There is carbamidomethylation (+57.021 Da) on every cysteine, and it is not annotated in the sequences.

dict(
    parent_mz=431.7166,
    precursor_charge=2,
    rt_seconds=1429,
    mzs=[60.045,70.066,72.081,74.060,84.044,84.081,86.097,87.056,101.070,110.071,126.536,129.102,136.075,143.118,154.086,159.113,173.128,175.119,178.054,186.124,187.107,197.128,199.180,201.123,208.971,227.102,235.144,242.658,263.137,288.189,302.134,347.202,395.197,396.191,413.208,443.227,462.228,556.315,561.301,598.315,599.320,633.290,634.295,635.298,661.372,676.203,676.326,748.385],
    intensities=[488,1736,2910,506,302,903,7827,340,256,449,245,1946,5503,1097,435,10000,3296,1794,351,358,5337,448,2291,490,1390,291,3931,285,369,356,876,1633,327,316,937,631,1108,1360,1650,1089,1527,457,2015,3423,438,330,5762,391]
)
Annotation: 60.045 = a1, 72.081 = V immonium, 74.060 = T immonium, 159.113 = a2, 175.119 = y1, 187.107 = b2, 302.134 = b3, 347.202 = y3, 462.228 = y4, 561.301 = y5, 676.326 = y6
Likeliest peptide: SVDVDTAR, probability 0.98
Mods: none | Molecular formula: C34H59N11O15 | Monoisotopic mass: 861.4192 Da | Precursor mass error: -0.7 ppm | Cleavages seen: 5 of 7 | Species: Amycolatopsis mediterranei | Peptide ends: one end was not made by the enzyme

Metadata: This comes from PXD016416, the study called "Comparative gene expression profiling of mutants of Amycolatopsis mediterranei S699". The sample analysed here came from Amycolatopsis mediterranei S699. Sample conditions: material: cells. Proteins were subjected to digestion with trypsin. Instrument for these spectra: Q Exactive.